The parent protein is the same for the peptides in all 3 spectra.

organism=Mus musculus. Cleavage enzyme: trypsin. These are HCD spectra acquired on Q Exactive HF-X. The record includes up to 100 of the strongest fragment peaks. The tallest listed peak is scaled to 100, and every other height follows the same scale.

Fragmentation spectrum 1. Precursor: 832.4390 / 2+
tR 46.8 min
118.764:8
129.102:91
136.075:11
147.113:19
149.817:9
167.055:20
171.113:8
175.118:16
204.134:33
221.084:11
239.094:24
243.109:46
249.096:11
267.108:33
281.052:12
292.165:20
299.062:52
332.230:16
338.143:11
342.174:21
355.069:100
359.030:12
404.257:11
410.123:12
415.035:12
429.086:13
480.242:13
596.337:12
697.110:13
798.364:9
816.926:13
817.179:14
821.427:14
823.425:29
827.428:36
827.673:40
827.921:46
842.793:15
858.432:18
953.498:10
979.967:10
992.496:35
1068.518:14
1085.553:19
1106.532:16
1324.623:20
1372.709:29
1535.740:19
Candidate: KYSSLNLFDTYKGK - high
Annotated peaks: y1 (147.113), y2 (204.134), y3 (332.230), y5 (596.337), y7 (858.432), y9 (1085.553), y12 (1372.709), b2 (292.165), b8 (953.498), b9 (1068.518), y1-H2O (129.102), parent-H2O²⁺ (823.425), immonium Y (136.075)

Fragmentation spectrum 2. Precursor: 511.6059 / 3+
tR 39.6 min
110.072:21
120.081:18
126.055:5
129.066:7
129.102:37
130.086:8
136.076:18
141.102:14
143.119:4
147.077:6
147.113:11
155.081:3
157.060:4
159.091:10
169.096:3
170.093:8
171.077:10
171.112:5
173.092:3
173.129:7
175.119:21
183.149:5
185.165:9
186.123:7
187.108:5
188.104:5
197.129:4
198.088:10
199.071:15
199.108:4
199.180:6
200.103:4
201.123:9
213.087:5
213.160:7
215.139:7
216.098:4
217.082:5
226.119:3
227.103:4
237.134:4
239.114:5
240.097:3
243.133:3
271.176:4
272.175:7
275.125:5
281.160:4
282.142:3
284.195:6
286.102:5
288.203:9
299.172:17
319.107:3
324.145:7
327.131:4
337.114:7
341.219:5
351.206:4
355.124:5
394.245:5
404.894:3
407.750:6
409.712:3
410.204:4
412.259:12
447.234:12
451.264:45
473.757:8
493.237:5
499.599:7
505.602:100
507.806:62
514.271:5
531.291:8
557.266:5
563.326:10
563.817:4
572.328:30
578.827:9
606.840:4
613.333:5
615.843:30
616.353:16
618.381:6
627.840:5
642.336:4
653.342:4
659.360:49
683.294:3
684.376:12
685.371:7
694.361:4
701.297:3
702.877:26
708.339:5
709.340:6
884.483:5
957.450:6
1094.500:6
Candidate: QSSSEISLAVERAR - high
Annotated peaks: y1 (175.119), y6²⁺ (351.206), y7²⁺ (407.750), y8²⁺ (451.264), y9²⁺ (507.806), y10²⁺ (572.328), y11²⁺ (615.843), y12²⁺ (659.360), y13²⁺ (702.877), b2 (216.098), y4-NH3 (514.271), y6-NH3 (684.376), y10-H2O²⁺ (563.326), y10-NH3²⁺ (563.817), y11-H2O²⁺ (606.840), y13-NH3²⁺ (694.361), b2-H2O (198.088), b2-NH3 (199.071), b3-NH3 (286.102), a2 (188.104), parent-H2O³⁺ (505.602), AV-CO internal (143.119), AV internal (171.112), IS-CO internal (173.129), IS internal (201.123), EI-CO internal (215.139), SE internal (217.082), EI internal (243.133), LAV internal (284.195)

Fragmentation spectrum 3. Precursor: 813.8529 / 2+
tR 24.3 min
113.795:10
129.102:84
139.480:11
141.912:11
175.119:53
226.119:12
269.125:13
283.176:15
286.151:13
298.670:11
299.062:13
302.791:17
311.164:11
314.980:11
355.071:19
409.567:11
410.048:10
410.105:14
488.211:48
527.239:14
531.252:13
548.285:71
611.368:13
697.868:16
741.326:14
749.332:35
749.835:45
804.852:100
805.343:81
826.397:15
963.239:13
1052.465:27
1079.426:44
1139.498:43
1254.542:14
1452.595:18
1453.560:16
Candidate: ERSDSGGSSSEPFER - high
Annotated peaks: y1 (175.119), y4 (548.285), y10 (1052.465), y11 (1139.498), y14²⁺ (749.332), b2 (286.151), b4 (488.211), b11 (1079.426), b14 (1452.595), y4-NH3 (531.252), b2-NH3 (269.125), parent-H2O²⁺ (804.852), parent-NH3²⁺ (805.343), y14²⁺ isotope (749.835)

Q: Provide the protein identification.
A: Protein PRRC2A (Prrc2a, Q7TSC1).